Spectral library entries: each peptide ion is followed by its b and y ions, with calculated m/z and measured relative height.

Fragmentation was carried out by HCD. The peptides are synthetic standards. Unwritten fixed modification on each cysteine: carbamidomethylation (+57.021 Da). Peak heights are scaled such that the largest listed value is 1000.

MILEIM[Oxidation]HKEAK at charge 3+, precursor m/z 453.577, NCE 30
(147.113,140) [y1]
(218.150,230) [y2]
(245.132,240) [b2]
(306.677,20) [y5^2]
(347.193,80) [y3]
(380.195,30) [y6^2]
(436.737,230) [y7^2]
(475.287,80) [y4]
(501.258,210) [y8^2]
(557.800,1000) [y9^2]
(612.346,190) [y5]
(614.342,260) [y10^2]
(759.382,140) [y6]
(872.466,150) [y7]
(1001.508,80) [y8]

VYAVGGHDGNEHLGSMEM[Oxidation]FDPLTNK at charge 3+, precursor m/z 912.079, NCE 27
(147.113,40) [y1]
(261.156,140) [y2]
(263.139,320) [b2]
(334.176,510) [b3]
(344.187,40) [y6^2]
(362.203,170) [y3]
(433.245,70) [b4]
(572.340,1000) [y5]
(618.773,290) [b12^2]
(675.315,200) [b13^2]
(687.367,50) [y6]
(703.826,80) [b14^2]
(747.342,110) [b15^2]
(749.849,50) [y13^2]
(799.373,120) [b8]
(812.862,60) [b16^2]
(818.379,60) [y14^2]
(834.436,60) [y7]
(877.384,130) [b17^2]
(950.901,130) [b18^2]
(968.432,80) [y17^2]
(981.471,80) [y8]
(1024.435,60) [b19^2]
(1025.946,60) [y18^2]
(1081.949,640) [b20^2]
(1094.475,90) [y19^2]
(1099.480,140) [b11]
(1110.514,140) [y9]
(1122.986,90) [y20^2]
(1151.497,440) [y21^2]
(1187.017,50) [b22^2]
(1201.031,140) [y22^2]
(1236.539,290) [b12]
(1237.541,220) [b23^2]
(1349.623,40) [b13]
(1385.608,180) [y12]
(1498.692,60) [y13]

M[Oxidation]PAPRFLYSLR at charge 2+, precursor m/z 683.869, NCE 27
(175.119,1000) [y1]
(245.095,154) [b2]
(316.133,154) [b3]
(526.306,77) [y8^2]
(540.271,154) [b9^2]
(561.825,154) [y9^2]
(610.351,154) [y10^2]
(798.451,154) [y6]
(992.502,77) [b8]
(1079.534,77) [b9]
(1192.618,308) [b10]